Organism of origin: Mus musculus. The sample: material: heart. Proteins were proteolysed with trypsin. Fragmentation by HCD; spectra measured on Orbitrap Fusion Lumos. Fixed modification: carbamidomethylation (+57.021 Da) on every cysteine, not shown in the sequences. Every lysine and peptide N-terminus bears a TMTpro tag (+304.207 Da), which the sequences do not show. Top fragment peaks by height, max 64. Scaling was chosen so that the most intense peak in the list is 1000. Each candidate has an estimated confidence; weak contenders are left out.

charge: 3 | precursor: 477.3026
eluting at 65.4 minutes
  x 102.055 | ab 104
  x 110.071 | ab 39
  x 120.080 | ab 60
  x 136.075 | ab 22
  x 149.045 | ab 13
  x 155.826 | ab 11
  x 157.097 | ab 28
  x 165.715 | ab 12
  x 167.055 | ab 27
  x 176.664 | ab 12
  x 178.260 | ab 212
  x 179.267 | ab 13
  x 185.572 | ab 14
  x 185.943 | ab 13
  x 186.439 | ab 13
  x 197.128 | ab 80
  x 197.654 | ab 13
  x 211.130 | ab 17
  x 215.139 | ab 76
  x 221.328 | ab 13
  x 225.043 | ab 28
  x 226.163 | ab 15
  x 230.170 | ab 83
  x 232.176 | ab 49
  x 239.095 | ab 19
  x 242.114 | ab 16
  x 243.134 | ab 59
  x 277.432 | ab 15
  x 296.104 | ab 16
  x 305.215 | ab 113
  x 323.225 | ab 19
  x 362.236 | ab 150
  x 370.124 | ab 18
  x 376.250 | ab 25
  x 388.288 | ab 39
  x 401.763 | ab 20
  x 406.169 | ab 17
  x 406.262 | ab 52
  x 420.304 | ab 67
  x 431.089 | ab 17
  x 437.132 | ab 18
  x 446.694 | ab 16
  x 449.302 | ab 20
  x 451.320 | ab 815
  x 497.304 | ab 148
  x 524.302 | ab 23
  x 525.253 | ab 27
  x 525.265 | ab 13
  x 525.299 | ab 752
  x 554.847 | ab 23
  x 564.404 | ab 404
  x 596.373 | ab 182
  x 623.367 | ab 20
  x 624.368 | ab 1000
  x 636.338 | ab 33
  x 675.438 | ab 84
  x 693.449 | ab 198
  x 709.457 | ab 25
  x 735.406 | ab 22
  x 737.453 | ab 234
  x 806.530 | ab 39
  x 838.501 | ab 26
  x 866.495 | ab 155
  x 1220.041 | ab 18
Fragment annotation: {"imm E": 102.055, "imm Y": 136.075, "IE-CO internal": 215.139, "y1²⁺": 226.163, "IE internal": 243.134, "whole tag": 305.215, "b1": 362.236, "y1": 451.320, "a2": 497.304, "b2": 525.299, "y2": 564.404, "a3": 596.373, "b3": 624.368, "y3-H2O": 675.438, "y3": 693.449, "a4": 709.457, "b4": 737.453, "y4": 806.530, "a5": 838.501, "b5": 866.495}
Proposed peptide: GYVIELK
P(correct): 98%
Molecular formula: C55[13C]14H114N10[15N]4O17; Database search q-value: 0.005; Precursor neutral mass: 1428.886 Da; Order not fixed by the main ion series: none